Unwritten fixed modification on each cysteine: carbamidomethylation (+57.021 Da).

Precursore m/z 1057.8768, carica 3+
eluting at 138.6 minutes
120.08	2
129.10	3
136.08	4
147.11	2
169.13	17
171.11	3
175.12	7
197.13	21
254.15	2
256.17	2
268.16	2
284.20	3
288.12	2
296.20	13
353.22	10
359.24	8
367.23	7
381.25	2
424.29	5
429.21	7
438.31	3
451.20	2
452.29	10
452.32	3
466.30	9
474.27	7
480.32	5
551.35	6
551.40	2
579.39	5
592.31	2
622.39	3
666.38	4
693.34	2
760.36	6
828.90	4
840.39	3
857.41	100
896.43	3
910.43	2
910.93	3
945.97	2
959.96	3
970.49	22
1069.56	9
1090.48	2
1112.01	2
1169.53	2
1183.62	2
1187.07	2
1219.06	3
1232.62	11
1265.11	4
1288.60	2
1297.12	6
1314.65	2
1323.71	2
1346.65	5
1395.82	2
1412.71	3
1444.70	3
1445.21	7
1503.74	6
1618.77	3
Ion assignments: 136.08 (Y immonium) | 169.13 (internal-PV-CO) | 171.11 (b2) | 175.12 (y1) | 197.13 (internal-PV) | 256.17 (internal-GVV) | 268.16 (internal-GIP) | 284.20 (b3) | 359.24 (y3) | 367.23 (internal-GIPV) | 381.25 (b4) | 429.21 (y8++) | 452.32 (a5) | 466.30 (internal-PVIGV) | 474.27 (y4) | 480.32 (b5) | 760.36 (y7) | 840.39 (y8-NH3) | 857.41 (y8) | 970.49 (y9) | 1069.56 (y10) | 1232.62 (y11) | 1346.65 (y25++)
Peptide: LGIPVIGVVDSNNPLTNVDYVIPGNDDAIR, carrying a sodium ion in place of a proton (+21.982 Da) at an undetermined site
Match probability: 0.40

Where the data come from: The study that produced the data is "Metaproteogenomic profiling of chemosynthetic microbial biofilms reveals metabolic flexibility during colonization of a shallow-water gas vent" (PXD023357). The sample: organism: microbial mat metagenome (Epsilon- and Gammaproteobacteria); material: filamentous microbial biofilm; setting: shallow-water marine gas vent, about 3 m depth; extract: total protein, Laemmli buffer and urea, in-gel trypsin digest; method: label-free nanoLC-MS/MS, C18, Q Exactive HF, data-dependent acquisition. Proteins were proteolysed with trypsin.